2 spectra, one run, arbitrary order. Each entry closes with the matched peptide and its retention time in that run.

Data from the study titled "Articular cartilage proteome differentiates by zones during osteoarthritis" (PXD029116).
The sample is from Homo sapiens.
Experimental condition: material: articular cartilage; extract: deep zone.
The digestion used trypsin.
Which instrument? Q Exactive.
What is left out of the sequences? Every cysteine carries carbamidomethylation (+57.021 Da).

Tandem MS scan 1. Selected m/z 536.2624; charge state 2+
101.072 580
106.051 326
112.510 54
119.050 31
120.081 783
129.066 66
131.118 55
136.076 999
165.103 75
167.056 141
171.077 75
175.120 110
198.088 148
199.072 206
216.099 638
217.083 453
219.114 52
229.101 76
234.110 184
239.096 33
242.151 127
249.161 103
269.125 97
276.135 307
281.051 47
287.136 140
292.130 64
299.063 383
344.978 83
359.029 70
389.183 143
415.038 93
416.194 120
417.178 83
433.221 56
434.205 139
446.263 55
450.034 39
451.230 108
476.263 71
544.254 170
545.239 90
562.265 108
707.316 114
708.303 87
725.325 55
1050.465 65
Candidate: QSAFQYLQS
Reliability: high
Lower-ranked matches: none in contention
Identified fragments:
- a1, 101.07
- y1, 106.05
- F immonium, 120.08
- Y immonium, 136.08
- b2-H2O, 198.09
- b2-NH3, 199.07
- b2, 216.10
- y2-NH3, 217.08
- int. AF, 219.11
- y2, 234.11
- int. LQ, 242.15
- b3-H2O, 269.13
- int. FQ, 276.14
- b3, 287.14
- int. QY, 292.13
- b4-H2O, 416.19
- b4-NH3, 417.18
- b4, 434.21
- b5-H2O, 544.25
- b5-NH3, 545.24
- b5, 562.27
- b6-H2O, 707.32
- b6-NH3, 708.30
- b6, 725.33
tR = 27.3 min

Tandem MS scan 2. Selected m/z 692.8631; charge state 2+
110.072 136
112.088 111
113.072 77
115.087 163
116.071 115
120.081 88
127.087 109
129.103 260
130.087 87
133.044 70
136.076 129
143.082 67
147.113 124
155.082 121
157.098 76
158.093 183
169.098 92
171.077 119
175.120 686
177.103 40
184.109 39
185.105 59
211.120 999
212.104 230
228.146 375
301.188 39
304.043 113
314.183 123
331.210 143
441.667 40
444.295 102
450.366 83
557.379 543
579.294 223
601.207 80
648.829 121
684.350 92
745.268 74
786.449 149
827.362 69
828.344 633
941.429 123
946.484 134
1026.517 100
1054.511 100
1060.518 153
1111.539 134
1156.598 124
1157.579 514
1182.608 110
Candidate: ARPNCGGN[Deamidated]LLGVR
Reliability: high
Lower-ranked matches: none in contention
Identified fragments:
- R-NH3 immonium, 112.09
- int. GV-CO, 129.10
- C(cam) immonium, 133.04
- int. GV, 157.10
- y1-NH3, 158.09
- y1, 175.12
- int. PN-CO, 184.11
- b2-NH3, 211.12
- int. PN, 212.10
- b2, 228.15
- y3-NH3, 314.18
- y3, 331.21
- y4, 444.30
- y5, 557.38
- y11^2+, 579.29
- int. PNCGGN[Deamidated], 601.21
- y12-NH3^2+, 648.83
- p-NH3^2+, 684.35
- y8, 786.45
- b8, 828.34
- b9, 941.43
- y9, 946.48
- a10, 1026.52
- b10, 1054.51
- y10, 1060.52
- b11, 1111.54
- y11, 1157.58
tR = 19.8 min